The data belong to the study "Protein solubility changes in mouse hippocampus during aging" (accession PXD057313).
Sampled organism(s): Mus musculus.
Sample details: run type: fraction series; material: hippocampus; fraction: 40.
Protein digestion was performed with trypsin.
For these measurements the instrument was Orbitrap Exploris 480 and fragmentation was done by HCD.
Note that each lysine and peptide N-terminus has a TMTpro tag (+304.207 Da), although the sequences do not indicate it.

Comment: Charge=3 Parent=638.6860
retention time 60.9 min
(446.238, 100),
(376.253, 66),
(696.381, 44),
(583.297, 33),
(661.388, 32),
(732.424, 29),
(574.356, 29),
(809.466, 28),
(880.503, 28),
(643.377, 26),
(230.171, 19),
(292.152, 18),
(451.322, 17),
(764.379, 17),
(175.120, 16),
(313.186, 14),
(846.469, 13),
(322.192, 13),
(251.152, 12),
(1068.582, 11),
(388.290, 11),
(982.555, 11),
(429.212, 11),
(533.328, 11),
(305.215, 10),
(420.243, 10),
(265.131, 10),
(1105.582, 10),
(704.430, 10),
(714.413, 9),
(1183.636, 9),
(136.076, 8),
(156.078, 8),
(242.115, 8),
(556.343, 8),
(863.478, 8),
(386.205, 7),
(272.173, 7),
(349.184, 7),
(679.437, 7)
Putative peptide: APTSANSTAILHPSSR (0.99)
Modified residues: only the fixed ones
Precursor mass error: +3.7 ppm
Intensity explained: 75%
Bond coverage: 12 of 15
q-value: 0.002
Species: Mus musculus
Neutral mass: 1913.036 Da
Stretches of unproven order: P2-T3, S7-T8
Peak identities: y1 (175.12) | int LH (251.15) | y5++ (292.15) | tag ion (305.22) | y3 (349.18) | b1 (376.25) | y4-NH3 (429.21) | y4 (446.24) | b3-H2O (556.34) | b3 (574.36) | y5 (583.30) | b4-H2O (643.38) | b4 (661.39) | y6 (696.38) | a5 (704.43) | b5-H2O (714.41) | b5 (732.42) | y7 (809.47) | b6 (846.47) | y8-NH3 (863.48) | y8 (880.50) | y10 (1068.58) | b9 (1105.58)